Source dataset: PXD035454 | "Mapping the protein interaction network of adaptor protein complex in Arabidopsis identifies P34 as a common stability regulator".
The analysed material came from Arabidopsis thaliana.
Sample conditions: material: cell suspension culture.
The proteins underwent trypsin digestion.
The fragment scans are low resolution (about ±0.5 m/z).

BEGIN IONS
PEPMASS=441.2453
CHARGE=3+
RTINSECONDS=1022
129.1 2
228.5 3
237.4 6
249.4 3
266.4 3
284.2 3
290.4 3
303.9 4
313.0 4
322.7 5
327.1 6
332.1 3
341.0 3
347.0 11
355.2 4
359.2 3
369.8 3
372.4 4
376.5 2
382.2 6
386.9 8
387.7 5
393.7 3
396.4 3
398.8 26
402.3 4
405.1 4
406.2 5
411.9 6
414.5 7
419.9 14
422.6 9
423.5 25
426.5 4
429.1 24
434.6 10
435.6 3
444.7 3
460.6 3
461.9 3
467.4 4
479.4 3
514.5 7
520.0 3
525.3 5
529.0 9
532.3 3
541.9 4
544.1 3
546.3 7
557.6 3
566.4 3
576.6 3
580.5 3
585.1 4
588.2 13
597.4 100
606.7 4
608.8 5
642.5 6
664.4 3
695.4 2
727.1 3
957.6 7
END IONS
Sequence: KHVITTQTEHK
Certainty: 99%
Elemental formula: C57H96N18O18
Calculated monoisotopic mass: 1320.7150 Da
Intensity explained: 44%
Marked peaks: 290.4 = b5++, 347.0 = b9+++ or y9-H2O+++, 372.4 = y6++, 398.8 = y10+++, 422.6 = y7++, 479.4 = y8++, 514.5 = y4, 529.0 = y9++, 588.2 = b10++ or y10-H2O++, 597.4 = y10++, 642.5 = y5, 957.6 = y8